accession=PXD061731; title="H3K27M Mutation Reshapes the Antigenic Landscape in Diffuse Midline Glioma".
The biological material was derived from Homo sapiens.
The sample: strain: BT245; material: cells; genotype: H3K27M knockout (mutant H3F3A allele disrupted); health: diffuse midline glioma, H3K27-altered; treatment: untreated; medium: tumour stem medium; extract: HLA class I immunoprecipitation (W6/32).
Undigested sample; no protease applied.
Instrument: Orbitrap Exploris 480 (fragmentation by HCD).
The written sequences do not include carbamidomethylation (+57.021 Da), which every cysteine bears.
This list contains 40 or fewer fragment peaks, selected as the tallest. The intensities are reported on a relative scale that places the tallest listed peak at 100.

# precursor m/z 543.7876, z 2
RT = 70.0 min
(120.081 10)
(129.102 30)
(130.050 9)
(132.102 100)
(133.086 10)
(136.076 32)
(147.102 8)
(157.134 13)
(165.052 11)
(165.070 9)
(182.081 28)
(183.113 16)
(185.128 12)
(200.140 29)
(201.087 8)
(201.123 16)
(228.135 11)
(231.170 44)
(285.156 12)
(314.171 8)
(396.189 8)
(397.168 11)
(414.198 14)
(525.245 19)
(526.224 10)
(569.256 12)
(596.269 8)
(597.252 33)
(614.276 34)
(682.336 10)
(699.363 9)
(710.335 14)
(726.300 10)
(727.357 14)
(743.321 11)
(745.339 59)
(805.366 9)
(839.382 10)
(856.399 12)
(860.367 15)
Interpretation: IAEENGLEVL
Match probability: 0.99
Modifications: none
Elemental formula: C47H79N11O18
Monoisotopic mass: 1085.5605 Da
Precursor neutral mass: 1085.561 Da
Order not shown by the fragments: I1-A2, E4-G6
Matched peaks:
132.102  y1+
157.134  a2+
185.128  b2+
201.087  internal AE
231.170  y2+
285.156  internal NGL
314.171  b3+
414.198  internal ENGL
596.269  b6-H2O+
597.252  b6-NH3+
614.276  b6+
699.363  a7+
710.335  b7-NH3+
727.357  b7+
839.382  b8-NH3+
856.399  b8+